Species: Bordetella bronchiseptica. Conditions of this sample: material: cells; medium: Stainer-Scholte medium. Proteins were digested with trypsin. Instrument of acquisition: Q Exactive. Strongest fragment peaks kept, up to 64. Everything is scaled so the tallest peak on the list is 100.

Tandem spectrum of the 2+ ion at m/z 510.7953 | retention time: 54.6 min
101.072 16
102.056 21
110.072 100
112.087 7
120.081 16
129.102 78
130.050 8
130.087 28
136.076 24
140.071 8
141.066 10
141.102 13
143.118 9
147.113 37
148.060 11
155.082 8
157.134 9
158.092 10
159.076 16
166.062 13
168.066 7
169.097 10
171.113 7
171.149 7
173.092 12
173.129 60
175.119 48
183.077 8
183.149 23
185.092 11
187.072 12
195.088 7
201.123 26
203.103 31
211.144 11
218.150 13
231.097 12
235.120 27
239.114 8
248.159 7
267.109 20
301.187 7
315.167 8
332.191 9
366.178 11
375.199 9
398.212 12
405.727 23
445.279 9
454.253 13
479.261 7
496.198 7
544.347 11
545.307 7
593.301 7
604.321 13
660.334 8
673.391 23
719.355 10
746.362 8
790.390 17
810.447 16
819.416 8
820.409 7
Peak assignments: 147.113 is y1+ +K, 218.150 is y2+ +A, 332.191 is y3+ +N, 445.279 is y4+ +L, 544.347 is y5+ +V, 673.391 is y6+ +E, 810.447 is y7+ +H, 405.727 is y7++, 454.253 is y8++ +P, 211.144 is b2+ +LP, 129.102 is y1-H2O+, 130.087 is y1-NH3+, 201.123 is y2-NH3+, 315.167 is y3-NH3+, 183.149 is a2+, 366.178 is int HEV, 479.261 is int HEVL, 102.056 is imm. E, 110.072 is imm. H
Rank 1: LPHEVLNAK
How sure: 99%
Modified residues: none | Formula: C46H77N13O13 | Error: -0.3 ppm | Intensity explained: 44% | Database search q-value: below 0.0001 | From protein: Protein translocase subunit SecA (secA, Q7WFT1) | Neutral mass: 1019.576 Da | Residues the ladder does not order: none